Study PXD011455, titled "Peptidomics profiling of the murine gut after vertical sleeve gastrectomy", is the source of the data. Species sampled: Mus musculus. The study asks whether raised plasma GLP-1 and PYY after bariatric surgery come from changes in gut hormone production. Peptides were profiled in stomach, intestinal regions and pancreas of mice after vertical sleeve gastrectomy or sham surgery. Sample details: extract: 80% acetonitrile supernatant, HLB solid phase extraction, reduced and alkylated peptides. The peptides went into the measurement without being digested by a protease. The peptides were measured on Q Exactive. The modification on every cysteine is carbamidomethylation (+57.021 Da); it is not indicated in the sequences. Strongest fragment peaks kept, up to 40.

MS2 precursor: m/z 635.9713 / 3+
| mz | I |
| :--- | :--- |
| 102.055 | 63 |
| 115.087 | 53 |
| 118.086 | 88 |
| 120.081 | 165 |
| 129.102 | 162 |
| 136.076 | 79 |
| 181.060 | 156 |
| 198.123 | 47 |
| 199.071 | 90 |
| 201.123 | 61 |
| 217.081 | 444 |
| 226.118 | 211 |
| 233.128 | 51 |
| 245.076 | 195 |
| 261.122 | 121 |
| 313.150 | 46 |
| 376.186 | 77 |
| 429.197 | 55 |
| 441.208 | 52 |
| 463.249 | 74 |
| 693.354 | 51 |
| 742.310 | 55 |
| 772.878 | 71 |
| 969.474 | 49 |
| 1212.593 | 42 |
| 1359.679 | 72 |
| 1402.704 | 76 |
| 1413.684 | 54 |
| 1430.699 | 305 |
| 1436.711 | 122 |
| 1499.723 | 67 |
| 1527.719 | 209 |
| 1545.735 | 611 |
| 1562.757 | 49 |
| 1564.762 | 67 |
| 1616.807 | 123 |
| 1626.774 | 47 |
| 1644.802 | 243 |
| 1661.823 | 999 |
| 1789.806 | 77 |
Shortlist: {"DEPQSQWDKVKDFANV": 0.90}
Modifications: none | Elemental formula: C84H124N22O29 | Intensity explained: 50% | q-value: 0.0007 | Species: Mus musculus | Order taken from the database: D1-E2, S5-V10, K11-N15
Fragment ions:
1661.823	y14
217.081	a2
1644.802	y14-NH3
226.118	int(PQ)
245.076	b2
120.081	immonium F
1436.711	y12
118.086	y1
1564.762	y13
102.055	immonium E
742.310	int(PQSQWD)
441.208	int(PQSQ)
693.354	y6
198.123	int(PQ-CO)
313.150	int(PQS)